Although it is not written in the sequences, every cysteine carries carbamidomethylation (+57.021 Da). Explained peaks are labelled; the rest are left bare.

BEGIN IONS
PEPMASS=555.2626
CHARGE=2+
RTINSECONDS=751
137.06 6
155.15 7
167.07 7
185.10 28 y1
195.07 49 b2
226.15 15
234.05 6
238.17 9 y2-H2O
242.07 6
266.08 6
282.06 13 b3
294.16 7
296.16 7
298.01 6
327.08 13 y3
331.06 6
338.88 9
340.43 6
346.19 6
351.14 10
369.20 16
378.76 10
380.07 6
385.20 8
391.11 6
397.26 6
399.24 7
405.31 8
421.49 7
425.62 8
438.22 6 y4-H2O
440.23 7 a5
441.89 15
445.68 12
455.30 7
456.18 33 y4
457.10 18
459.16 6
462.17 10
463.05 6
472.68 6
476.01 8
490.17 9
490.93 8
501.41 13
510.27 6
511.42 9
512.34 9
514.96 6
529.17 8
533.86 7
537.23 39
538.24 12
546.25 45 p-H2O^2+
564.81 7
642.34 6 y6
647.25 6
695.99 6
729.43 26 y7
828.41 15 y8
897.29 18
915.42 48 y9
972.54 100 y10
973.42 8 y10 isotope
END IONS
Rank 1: HGSVSADEAAR(+10.01) (confident)
PTMs: a heavy SILAC label on R11
Calculated monoisotopic mass: 1108.5137 Da
Error: -2.7 ppm
Intensity explained: 48%
Protein match: Ceroid-lipofuscinosis neuronal protein 6 (CLN6, Q9NWW5)
Residues: 29-39
Organism: Homo sapiens
Order not fixed by the main ion series: A6-D7

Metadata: Source organism: Homo sapiens. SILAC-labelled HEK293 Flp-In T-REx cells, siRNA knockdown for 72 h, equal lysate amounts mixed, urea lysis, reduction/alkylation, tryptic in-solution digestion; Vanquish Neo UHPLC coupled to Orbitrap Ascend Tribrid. Conditions of this sample: strain: HEK293 Flp-In T-REx; material: whole cell lysate; medium: SILAC DMEM high glucose with 10% dialyzed FBS; time: 72 h after siRNA transfection; silac mix: TRABD siRNA versus non-targeting siRNA. Protein digestion was performed with trypsin. Recorded with HCD fragmentation (instrument: Orbitrap Ascend). Fragment m/z values are accurate only to about 0.5.